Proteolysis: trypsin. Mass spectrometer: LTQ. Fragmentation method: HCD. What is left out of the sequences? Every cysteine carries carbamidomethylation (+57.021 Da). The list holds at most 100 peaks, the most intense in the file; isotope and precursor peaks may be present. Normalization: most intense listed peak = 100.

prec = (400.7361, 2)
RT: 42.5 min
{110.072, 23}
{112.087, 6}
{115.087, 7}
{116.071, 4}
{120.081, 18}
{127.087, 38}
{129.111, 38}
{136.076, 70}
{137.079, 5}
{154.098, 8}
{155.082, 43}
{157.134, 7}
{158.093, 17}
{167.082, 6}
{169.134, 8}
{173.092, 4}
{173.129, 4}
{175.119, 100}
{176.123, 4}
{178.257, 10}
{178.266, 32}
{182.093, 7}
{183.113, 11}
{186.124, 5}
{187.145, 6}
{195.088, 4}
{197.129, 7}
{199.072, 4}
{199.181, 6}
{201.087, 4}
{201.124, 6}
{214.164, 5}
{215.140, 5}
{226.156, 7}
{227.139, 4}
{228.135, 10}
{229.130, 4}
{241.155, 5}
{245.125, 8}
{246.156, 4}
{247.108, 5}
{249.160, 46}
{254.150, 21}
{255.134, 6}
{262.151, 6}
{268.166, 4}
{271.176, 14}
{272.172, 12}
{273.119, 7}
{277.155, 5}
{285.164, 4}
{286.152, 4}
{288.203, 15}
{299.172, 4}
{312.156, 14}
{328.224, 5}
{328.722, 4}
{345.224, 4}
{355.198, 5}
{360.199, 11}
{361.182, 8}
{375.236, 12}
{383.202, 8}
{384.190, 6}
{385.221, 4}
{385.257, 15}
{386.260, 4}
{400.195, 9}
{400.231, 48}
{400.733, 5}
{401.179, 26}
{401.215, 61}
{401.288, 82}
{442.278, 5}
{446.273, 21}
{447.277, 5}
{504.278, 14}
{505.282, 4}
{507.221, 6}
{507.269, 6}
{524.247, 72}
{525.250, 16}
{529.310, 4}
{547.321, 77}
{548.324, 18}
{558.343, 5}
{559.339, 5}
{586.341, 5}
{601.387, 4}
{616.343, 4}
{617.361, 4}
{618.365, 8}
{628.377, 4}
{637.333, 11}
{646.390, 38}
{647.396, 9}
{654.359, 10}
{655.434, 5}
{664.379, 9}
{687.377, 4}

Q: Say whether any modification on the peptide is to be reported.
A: Negative.

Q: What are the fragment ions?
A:
112.087: immonium R-NH3
127.087: a2
155.082: b2
158.093: y1-NH3
175.119: y1
176.123: y1 isotope
226.156: a3
245.125: y2-NH3
254.150: b3
262.151: y2
355.198: b4
375.236: y3
400.733: p++
446.273: y4
447.277: y4 isotope
529.310: y5-H2O
547.321: y5
548.324: y5 isotope
628.377: y6-H2O
646.390: y6
647.396: y6 isotope

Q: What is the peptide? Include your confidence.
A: GPVTAISR
P(correct): 0.99
Could also be: none